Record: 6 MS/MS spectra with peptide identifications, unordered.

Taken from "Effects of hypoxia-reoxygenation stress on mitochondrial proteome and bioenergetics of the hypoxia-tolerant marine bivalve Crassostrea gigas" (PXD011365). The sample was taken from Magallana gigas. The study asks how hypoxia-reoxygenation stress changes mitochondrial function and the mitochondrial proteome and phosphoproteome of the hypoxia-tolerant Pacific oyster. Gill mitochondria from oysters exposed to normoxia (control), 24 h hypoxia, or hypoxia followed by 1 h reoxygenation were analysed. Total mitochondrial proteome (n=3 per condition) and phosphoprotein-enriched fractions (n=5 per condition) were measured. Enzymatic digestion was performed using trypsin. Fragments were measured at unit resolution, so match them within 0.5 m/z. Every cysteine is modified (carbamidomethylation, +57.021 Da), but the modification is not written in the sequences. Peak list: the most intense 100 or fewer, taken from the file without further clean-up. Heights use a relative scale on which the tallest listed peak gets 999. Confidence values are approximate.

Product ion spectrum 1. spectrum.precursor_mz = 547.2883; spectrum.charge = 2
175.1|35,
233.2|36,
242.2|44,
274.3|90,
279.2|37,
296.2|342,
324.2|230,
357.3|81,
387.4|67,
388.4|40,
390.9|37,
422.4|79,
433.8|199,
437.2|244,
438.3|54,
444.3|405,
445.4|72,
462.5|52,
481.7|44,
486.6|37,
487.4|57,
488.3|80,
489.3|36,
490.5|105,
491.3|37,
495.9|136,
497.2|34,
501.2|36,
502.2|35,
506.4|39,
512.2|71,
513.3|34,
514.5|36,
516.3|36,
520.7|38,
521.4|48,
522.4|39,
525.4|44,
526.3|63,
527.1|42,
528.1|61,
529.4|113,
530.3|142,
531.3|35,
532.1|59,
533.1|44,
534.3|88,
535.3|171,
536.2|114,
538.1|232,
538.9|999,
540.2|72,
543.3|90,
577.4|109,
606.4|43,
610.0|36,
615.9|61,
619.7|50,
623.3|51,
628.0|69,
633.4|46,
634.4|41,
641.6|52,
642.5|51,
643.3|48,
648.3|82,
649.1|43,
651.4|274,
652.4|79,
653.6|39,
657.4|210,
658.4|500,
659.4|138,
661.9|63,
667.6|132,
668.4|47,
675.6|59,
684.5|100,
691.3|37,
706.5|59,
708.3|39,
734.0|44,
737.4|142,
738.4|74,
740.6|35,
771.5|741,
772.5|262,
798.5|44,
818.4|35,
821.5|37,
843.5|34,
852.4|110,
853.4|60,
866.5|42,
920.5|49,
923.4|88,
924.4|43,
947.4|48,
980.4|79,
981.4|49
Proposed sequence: LGADWYQIK
Estimated probability: 0.99
Other possibilities: none in contention
PTMs: none
Molecular formula: C52H76N12O14
Share of listed intensity explained: 12%
Ions assigned: 737.4 y5, 852.4 y6, 923.4 y7, 980.4 y8, 357.3 b4, 543.3 b5, 947.4 b8, 534.3 y4-NH3, 538.1 parent-H2O++, 738.4 y5 iso1, 853.4 y6 iso1, 924.4 y7 iso1, 981.4 y8 iso1

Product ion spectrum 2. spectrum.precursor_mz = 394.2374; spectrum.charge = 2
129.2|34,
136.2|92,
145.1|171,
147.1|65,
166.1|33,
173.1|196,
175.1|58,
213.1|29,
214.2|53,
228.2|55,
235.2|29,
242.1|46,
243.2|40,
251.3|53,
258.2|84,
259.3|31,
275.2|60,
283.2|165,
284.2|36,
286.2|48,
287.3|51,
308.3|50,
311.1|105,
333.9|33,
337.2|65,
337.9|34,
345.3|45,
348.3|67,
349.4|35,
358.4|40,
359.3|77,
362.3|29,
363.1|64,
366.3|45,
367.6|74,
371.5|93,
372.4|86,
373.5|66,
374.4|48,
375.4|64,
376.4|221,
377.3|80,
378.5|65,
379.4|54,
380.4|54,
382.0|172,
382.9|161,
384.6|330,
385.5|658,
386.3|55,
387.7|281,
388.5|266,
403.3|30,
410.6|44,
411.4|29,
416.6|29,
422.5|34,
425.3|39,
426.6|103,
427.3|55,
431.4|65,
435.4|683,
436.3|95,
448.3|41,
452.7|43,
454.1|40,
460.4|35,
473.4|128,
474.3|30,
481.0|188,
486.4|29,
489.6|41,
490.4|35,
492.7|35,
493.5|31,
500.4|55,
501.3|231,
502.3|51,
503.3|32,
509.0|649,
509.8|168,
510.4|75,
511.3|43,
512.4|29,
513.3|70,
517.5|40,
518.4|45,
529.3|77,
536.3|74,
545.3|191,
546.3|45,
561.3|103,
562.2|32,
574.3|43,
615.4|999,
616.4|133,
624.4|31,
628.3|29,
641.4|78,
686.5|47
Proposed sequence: TANILQK
Estimated probability: 0.99
Other possibilities: none in contention
PTMs: none
Molecular formula: C34H62N10O11
Share of listed intensity explained: 28%
Ions assigned: 147.1 y1, 275.2 y2, 501.3 y4, 615.4 y5, 686.5 y6, 173.1 b2, 287.3 b3, 513.3 b5, 641.4 b6, 258.2 y2-NH3, 145.1 a2, 385.5 parent-H2O++, 502.3 y4 iso1, 616.4 y5 iso1

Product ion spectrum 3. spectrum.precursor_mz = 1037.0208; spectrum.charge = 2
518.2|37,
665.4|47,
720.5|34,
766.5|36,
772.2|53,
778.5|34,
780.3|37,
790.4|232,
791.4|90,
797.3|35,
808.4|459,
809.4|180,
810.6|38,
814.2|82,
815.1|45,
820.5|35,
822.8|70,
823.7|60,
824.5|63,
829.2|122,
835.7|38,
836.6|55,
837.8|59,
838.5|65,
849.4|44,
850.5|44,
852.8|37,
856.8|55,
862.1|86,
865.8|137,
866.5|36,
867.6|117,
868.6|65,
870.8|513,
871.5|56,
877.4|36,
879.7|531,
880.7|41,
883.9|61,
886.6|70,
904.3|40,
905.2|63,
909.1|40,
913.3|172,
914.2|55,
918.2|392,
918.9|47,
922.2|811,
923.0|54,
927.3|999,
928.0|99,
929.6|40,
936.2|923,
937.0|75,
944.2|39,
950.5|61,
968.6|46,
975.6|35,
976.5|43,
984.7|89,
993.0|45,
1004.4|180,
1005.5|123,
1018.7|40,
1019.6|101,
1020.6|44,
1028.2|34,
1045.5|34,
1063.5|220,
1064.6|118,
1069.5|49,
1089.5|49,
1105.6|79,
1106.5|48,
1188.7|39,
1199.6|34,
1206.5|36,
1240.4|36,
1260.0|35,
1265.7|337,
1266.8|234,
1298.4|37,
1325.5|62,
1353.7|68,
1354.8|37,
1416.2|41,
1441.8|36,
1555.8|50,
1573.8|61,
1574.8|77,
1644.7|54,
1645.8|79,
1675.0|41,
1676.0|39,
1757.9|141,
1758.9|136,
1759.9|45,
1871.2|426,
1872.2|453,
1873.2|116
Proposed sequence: GYYSHSIPVTTFSGFLLPS
Estimated probability: 0.99
Other possibilities: none in contention
PTMs: none
Molecular formula: C99H141N21O28
Share of listed intensity explained: 57%
Ions assigned: 720.5 y7, 867.6 y8, 968.6 y9, 1069.5 y10, 1265.7 y12, 927.3 y17++, 808.4 b7, 1004.4 b9, 1105.6 b10, 1206.5 b11, 1353.7 b12, 1644.7 b15, 1757.9 b16, 879.7 b16++, 1871.2 b17, 936.2 b17++, 984.7 b18++, 849.4 y8-H2O, 950.5 y9-H2O, 918.2 y17-H2O++, 790.4 b7-H2O, 1188.7 b11-H2O, 814.2 b15-H2O++, 877.4 a8, 791.4 b7-H2O iso1, 809.4 b7 iso1, 868.6 y8 iso1, 1005.5 b9 iso1, 1106.5 b10 iso1, 1266.8 y12 iso1, 1354.8 b12 iso1, 1758.9 b16 iso1, 1872.2 b17 iso1

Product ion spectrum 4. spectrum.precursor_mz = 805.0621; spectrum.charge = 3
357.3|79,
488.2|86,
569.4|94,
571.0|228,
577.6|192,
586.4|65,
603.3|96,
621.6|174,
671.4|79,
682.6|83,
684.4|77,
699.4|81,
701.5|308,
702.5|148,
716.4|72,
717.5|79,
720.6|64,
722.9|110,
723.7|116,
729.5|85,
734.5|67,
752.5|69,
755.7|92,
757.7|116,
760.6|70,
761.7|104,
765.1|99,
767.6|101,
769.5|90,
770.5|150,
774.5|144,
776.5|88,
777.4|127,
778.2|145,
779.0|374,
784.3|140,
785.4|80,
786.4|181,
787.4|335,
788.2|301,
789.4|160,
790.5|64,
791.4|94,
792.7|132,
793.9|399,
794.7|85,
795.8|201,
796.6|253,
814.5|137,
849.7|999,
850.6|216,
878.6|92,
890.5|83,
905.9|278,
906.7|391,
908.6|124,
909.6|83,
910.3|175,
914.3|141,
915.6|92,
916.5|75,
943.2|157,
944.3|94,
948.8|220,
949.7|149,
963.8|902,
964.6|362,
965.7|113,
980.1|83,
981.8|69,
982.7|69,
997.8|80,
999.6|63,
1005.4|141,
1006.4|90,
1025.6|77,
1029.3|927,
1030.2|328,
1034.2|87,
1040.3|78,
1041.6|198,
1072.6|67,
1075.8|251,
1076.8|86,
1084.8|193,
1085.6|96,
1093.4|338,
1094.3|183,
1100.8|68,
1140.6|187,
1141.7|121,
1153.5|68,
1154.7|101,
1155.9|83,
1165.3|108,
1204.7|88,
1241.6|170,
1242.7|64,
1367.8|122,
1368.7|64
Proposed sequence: NNQMDISGNVVTPEEFLQHLK
Estimated probability: 0.99
Other possibilities: none in contention
PTMs: none
Molecular formula: C104H165N29O35S
Share of listed intensity explained: 32%
Ions assigned: 914.3 y7, 1140.6 y9, 571.0 y9++, 1241.6 y10, 621.6 y10++, 720.6 y12++, 777.4 y13++, 849.7 y15++, 905.9 y16++, 963.8 y17++, 1029.3 y18++, 1093.4 y19++, 357.3 b3, 488.2 b4, 603.3 b5, 716.4 b6, 1025.6 y8-H2O, 1141.7 y9 iso1, 1242.7 y10 iso1

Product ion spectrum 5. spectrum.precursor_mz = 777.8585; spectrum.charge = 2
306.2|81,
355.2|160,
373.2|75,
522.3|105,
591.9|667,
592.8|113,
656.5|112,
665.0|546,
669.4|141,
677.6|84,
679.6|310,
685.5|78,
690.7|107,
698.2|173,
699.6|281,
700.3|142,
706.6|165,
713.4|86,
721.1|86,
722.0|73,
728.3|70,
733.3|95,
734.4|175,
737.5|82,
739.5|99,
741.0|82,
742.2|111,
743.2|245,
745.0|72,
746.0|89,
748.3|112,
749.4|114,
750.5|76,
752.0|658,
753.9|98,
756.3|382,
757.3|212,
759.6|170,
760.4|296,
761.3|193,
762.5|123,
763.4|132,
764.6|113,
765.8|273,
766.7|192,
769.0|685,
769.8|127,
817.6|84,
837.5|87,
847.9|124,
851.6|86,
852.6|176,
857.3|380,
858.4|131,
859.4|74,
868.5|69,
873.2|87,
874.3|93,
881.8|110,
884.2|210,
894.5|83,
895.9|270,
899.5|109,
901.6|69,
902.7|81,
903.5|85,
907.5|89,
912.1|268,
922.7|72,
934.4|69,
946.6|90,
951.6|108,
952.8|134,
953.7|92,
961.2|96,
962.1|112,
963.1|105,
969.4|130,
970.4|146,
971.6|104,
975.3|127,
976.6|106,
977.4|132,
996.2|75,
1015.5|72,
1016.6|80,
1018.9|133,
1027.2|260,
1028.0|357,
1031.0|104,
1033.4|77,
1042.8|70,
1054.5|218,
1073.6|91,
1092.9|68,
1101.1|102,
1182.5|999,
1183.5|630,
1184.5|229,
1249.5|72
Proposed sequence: GVSEPDLTSFTDMR
Estimated probability: 0.99
Other possibilities: none in contention
PTMs: none
Molecular formula: C65H103N17O25S
Share of listed intensity explained: 32%
Ions assigned: 306.2 y2, 522.3 y4, 669.4 y5, 756.3 y6, 857.3 y7, 970.4 y8, 1182.5 y10, 591.9 y10++, 373.2 b4, 698.2 b7, 1033.4 b10, 1249.5 b12, 355.2 b4-H2O, 868.5 b9-H2O, 1015.5 b10-H2O, 769.0 parent-H2O++, 757.3 y6 iso1, 858.4 y7 iso1, 971.6 y8 iso1, 1183.5 y10 iso1

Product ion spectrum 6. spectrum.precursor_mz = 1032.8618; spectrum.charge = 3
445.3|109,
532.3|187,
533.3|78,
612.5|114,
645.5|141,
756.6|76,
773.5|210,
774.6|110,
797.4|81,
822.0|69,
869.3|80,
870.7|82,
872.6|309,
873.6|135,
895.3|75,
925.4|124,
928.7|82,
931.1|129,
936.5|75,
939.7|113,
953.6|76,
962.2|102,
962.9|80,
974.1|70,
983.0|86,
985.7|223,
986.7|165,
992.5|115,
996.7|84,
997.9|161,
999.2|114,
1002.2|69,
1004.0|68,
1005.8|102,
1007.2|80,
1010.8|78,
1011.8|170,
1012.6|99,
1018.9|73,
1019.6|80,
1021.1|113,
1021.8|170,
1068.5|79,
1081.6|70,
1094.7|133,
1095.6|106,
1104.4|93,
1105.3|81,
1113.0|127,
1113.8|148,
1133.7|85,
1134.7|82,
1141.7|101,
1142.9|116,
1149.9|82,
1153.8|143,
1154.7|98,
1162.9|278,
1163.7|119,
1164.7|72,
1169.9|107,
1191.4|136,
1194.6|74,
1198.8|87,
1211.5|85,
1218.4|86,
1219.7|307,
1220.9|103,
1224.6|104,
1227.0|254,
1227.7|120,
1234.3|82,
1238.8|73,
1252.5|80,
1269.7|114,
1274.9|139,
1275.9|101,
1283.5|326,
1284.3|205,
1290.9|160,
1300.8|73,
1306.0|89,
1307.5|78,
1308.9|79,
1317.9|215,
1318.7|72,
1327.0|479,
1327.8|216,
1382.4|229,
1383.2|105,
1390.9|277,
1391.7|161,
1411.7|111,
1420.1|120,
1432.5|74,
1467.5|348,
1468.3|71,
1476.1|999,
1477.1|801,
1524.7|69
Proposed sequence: NSDM(ox)FWKPTIAVEGDVASFIVQISQGLK
Estimated probability: 0.98
Other possibilities: none in contention
PTMs: oxidation on M4
Molecular formula: C140H218N34O43S
Share of listed intensity explained: 38%
Ions assigned: 445.3 y4, 532.3 y5, 773.5 y7, 872.6 y8, 985.7 y9, 1219.7 y11, 1290.9 y12, 925.4 b7, 1307.5 b11, 939.7 b17++, 983.0 b18++, 1162.9 b21++, 1227.0 b22++, 1283.5 b23++, 1327.0 b24++, 1476.1 b27++, 974.1 b18-H2O++, 645.5 y6 or b11-H2O++, 1390.9 y25++ or b25++, 533.3 y5 iso1, 774.6 y7 iso1, 873.6 y8 iso1, 986.7 y9 iso1, 1220.9 y11 iso1